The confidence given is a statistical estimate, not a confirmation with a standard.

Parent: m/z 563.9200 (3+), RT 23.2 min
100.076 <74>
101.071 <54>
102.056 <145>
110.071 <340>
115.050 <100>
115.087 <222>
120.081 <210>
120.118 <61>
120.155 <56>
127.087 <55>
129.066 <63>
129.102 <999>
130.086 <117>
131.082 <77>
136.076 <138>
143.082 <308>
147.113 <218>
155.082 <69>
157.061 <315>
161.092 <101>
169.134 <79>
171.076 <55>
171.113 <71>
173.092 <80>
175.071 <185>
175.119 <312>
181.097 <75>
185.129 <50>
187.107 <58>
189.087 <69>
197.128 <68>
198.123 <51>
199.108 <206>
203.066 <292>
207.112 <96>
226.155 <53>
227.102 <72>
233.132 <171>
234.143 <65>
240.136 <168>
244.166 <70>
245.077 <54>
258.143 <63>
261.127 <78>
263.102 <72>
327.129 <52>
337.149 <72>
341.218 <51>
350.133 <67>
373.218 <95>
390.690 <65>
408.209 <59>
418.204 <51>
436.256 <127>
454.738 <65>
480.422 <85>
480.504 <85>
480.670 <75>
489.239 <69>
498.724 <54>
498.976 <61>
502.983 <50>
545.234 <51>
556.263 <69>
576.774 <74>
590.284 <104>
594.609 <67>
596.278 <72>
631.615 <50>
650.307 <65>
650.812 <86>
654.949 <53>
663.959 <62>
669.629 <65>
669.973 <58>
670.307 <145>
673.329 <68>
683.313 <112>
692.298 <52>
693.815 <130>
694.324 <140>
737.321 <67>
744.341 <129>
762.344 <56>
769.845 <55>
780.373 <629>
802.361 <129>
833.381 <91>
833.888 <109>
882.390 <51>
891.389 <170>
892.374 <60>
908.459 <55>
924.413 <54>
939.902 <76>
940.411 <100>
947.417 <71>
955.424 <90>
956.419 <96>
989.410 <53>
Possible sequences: {"SDTSFDEKPSTSSSSK": "99%"}
Mods: none; Elemental formula: C68H108N18O32; Calculated mass: 1688.7377 Da; Cleavages seen: 12 of 15
Marked peaks: 102.056 immonium E, 120.081 immonium F, 129.102 y1-H2O, 130.086 y1-NH3, 147.113 y1, 161.092 y3 2+, 175.071 a2, 203.066 b2, 234.143 y2, 350.133 int SFD, 390.690 y8 2+, 408.209 y4, 454.738 y9 2+, 576.774 y11 2+, 596.278 y6, 650.307 y12 2+, 650.812 y12 2+ 13C, 683.313 y7, 693.815 y13 2+, 744.341 y14 2+, 780.373 y8, 892.374 b8-H2O, 908.459 y9, 989.410 b9-H2O

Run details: This one is from Drosophila melanogaster. Peptides were generated by digestion with trypsin. MS2 spectra: HCD, acquired on Q Exactive.